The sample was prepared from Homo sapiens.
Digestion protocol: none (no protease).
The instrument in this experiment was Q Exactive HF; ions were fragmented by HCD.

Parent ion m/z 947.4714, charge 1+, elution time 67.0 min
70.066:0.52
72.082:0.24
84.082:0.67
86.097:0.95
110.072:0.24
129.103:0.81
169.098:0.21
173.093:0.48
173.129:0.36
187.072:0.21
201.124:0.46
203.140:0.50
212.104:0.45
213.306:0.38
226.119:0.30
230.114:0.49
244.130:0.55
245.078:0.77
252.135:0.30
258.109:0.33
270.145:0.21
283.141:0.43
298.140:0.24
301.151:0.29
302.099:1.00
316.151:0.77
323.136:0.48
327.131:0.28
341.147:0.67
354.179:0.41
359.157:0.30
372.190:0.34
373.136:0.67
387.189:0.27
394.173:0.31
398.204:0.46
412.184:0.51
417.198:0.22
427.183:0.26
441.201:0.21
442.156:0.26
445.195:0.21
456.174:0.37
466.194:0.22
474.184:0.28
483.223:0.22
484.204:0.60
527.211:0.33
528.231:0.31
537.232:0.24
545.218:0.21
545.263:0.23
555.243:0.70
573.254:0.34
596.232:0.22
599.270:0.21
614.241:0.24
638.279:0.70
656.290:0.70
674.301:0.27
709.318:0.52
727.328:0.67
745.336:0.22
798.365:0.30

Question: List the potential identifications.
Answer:
1. SLDEGATAAL 0.99

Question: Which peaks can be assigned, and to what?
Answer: 302.10 int DEG, 86.10 imm. L/I, 316.15 b3, 555.24 b6-H2O, 656.29 b7-H2O, 727.33 b8-H2O, 373.14 int DEGA, 484.20 b5-H2O, 244.13 int ATA, 203.14 y2, 230.11 int GAT, 201.12 b2, 212.10 int GAT-H2O, 173.13 a2, 573.25 b6, 258.11 int EGA, 359.16 int EGAT, 798.37 b9-H2O, 226.12 int ATA-H2O, 301.15 int GATA, 674.30 b7, 745.34 b8, 417.20 a4, 445.20 b4

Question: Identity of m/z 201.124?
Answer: The annotation at m/z 201.124 is b2, which stands for the first 2 residues (SL), charge 1+.